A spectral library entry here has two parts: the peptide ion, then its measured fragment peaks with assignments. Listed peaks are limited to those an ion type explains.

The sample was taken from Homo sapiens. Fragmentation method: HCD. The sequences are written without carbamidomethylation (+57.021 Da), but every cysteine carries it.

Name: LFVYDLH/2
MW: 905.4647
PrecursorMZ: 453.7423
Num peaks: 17
110.072 215 imm. H
120.082 926 imm. F
136.077 83 imm. Y
156.078 863 y1
219.151 97 int(FV-CO)
233.167 999 a2
247.147 70 int(FV)
251.153 70 y2-H2O
261.162 380 b2
269.163 435 y2
378.169 378 int(VYD)
384.192 200 y3
525.237 78 int(FVYD)
547.257 361 y4
628.312 43 y5-H2O
646.325 579 y5
793.392 139 y6
Confidence: 99%

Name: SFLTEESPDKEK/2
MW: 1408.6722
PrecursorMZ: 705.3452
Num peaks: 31
120.082 202 imm. F
129.103 150 y1-H2O
130.087 38 y1-NH3
203.103 45 int(TE-CO)
207.114 999 a2
213.088 88 int(PD)
215.140 93 int(LT)
231.098 94 int(TE)
235.109 625 b2
258.146 132 y2-H2O
276.157 43 y2
341.184 193 int(PDK)
348.193 86 b3
404.252 192 y3
428.217 84 int(SPDK)
431.230 83 b4-H2O
470.227 90 int(PDKE)
519.278 40 y4
531.752 114 y9++
588.297 126 y10++
598.325 51 y5-H2O
616.334 310 y5
696.338 42 prec-H2O++
703.364 340 y6
814.403 142 y7-H2O
832.410 254 y7
943.440 140 y8-H2O
961.449 348 y8
1044.490 51 y9-H2O
1062.496 666 y9
1175.588 232 y10
Confidence: 99%

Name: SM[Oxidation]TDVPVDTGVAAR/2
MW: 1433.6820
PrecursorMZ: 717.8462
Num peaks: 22
175.118 44 y1
235.074 157 b2
317.192 22 y3
318.111 20 b3-H2O
336.121 43 b3
433.138 69 b4-H2O
443.242 35 y9++
451.147 182 b4
473.282 24 y5
486.217 31 b5-CH4SO
522.220 69 a5
532.205 80 b5-H2O
550.215 63 b5
574.329 104 y6
689.360 41 y7
709.337 17 prec-NH3++
788.422 22 y8
868.447 16 y9-NH3
885.476 999 y9
984.545 100 y10
1099.574 55 y11
1200.617 133 y12
Confidence: 99%

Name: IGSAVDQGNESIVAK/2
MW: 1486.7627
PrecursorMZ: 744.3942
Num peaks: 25
129.104 57 y1-H2O
147.114 179 y1
171.113 110 b2
218.151 360 y2
258.146 184 b3
301.189 93 a4
311.173 244 b4-H2O
315.167 336 int(GSAV)
317.220 324 y3
329.184 293 b4
400.258 282 a5
410.241 66 b5-H2O
428.251 342 b5
517.333 75 y5
543.283 111 b6
580.305 71 y11++
659.334 154 y13++
687.846 62 y14++
735.385 326 prec-H2O++
735.889 405 prec-NH3++
817.445 482 y8
928.487 69 y9-NH3
945.517 285 y9
1060.538 999 y10
1159.606 309 y11
Confidence: 99%